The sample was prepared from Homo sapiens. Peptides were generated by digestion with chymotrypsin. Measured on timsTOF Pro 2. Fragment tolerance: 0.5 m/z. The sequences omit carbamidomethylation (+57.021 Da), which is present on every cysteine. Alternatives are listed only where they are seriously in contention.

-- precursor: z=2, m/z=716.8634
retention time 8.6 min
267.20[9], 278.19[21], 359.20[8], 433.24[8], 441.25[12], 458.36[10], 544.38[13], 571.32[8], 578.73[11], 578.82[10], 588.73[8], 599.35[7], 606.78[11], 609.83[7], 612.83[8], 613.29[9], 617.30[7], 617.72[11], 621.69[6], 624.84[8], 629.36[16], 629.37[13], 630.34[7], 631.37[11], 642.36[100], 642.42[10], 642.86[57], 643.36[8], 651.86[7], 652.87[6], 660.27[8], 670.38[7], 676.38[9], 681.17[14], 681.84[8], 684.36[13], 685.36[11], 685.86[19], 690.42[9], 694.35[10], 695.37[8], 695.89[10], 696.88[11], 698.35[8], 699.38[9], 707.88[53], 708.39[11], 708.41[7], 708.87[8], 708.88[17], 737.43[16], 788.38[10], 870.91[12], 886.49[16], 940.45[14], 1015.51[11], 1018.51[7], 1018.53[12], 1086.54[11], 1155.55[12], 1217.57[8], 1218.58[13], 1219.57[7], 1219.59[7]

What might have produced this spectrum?
* SKMAEEKLTHKM - 0.99

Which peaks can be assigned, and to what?
278.19 y2+
629.36 y5+
886.49 y7+
1015.51 y8+
1086.54 y9+
1217.57 y10+
676.38 b6+
1018.53 b9+
1155.55 b10+
642.36 b11++
707.88 p-H2O++

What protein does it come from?
Stathmin (STMN1, P16949), residues 94 to 105.